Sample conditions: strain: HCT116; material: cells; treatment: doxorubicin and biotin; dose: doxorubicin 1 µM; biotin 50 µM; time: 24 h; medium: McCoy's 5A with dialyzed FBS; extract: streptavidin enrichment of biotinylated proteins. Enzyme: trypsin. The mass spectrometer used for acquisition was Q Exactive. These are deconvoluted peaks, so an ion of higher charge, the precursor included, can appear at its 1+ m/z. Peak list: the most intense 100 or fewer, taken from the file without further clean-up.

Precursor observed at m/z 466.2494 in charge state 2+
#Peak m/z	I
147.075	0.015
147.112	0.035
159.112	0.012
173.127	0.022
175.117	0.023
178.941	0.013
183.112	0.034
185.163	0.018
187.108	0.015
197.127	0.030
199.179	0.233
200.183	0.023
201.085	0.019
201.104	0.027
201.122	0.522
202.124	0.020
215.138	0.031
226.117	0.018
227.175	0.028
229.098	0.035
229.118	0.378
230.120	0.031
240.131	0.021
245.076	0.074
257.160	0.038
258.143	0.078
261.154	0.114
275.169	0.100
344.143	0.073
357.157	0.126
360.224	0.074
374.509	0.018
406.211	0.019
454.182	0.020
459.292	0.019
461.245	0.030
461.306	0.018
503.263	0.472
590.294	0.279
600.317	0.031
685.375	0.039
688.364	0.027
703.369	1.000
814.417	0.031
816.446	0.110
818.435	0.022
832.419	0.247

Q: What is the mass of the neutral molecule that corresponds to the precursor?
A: Neutral mass: 930.484 Da; formula: (m/z − 1.00728) × 2.

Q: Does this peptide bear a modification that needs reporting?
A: None to report.

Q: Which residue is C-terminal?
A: Lysine, i.e. K.

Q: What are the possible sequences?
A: VELSPMQK
Estimated probability: 99%
Alternatives: none

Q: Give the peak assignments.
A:
ion	m/z
y(1)	147.11
internal-PM-CO	201.10
a(2)	201.12
a(2)+i	202.12
internal-PM	229.10
b(2)	229.12
b(2)+i	230.12
y(2)-H2O	257.16
y(2)-NH3	258.14
y(2)	275.17
internal-PMQ	357.16
y(3)	406.21
y(4)	503.26
y(5)	590.29
y(6)-H2O	685.38
y(6)	703.37
y(7)-H2O	814.42
y(7)	832.42

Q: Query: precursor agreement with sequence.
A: Taking 466.2495 as the calculated m/z, the error equals -0.2 ppm.

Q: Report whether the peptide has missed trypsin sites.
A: No missed cleavages.